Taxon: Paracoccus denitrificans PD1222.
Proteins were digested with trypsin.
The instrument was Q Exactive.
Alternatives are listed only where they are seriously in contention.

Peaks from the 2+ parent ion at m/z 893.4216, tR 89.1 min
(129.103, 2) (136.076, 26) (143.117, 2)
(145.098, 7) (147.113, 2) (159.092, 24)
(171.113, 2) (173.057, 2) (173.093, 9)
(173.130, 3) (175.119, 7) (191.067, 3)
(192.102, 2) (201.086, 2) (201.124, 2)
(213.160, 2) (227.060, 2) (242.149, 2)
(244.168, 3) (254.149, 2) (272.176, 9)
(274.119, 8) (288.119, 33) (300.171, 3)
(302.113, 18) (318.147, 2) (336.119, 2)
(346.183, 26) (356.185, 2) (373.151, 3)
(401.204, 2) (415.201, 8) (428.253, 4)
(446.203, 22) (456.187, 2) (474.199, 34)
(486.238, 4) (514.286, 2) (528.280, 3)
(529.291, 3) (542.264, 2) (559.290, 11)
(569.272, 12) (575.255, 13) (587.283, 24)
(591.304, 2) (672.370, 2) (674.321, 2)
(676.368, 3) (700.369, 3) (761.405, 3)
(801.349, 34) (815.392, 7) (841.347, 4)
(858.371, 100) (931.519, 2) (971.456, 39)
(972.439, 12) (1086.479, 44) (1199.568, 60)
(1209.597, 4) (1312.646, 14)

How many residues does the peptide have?
18 residues.

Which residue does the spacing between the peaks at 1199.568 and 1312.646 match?
The spacing comes out at 113.078. That corresponds to leucine or isoleucine (L/I), residue mass 113.084.

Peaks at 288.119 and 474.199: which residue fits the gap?
The separation is 186.080, consistent with tryptophan (W) at residue mass 186.079.

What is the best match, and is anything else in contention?
TADWIIDIGPEGGDGGGR, probability 99%

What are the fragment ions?
y1 (175.12); y4 (346.18); y7 (575.26); y9 (801.35); y10 (858.37); y11 (971.46); y12 (1086.48); y13 (1199.57); y14 (1312.65); b2 (173.09); b3 (288.12); b4 (474.20); b5 (587.28); b6 (700.37); b7 (815.39); y10-17 (841.35); b4-18 (456.19); b5-18 (569.27); a2 (145.10); a4 (446.20); a5 (559.29); a6 (672.37); int IG-28 (143.12); int IG (171.11); int GD (173.06); int WI-28 (272.18); int DW-28 (274.12); int WI (300.17); int DW (302.11); int ADW (373.15); int DWI (415.20); int ADWI (486.24); int DWII (528.28); imm(W) (159.09)

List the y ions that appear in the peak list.
y1, y4, y7, y9, y10, y11, y12, y13 and y14.

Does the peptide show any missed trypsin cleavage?
The peptide contains none.